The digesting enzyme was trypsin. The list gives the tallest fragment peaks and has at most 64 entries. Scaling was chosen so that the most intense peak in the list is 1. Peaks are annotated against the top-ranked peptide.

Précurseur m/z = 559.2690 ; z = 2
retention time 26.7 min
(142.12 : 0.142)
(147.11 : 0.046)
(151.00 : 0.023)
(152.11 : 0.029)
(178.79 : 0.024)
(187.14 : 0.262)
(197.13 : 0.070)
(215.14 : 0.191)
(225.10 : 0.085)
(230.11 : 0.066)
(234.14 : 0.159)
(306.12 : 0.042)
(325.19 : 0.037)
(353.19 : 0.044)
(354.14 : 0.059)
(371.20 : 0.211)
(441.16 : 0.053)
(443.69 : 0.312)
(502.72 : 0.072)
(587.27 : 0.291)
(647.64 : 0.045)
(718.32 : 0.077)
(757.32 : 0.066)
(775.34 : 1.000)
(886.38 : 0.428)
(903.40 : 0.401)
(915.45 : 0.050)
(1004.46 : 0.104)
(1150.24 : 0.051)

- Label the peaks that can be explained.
  147.11: y1
187.14: a2
197.13: b2-18
215.14: b2
225.10: int(HS)
230.11: int(TQ)
234.14: y2
325.19: b3-18
353.19: y3-18
354.14: int(SEH)
371.20: y3
443.69: y8-17^2
502.72: y9^2
587.27: y5
718.32: y6
775.34: y7
886.38: y8-17
903.40: y8

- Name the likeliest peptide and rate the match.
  {"LTQGMSEHSK": 0.99}

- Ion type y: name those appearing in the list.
  y1, y2, y3, y5, y6, y7, y8 and y9.

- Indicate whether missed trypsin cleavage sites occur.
  No, none.

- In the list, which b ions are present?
  b2.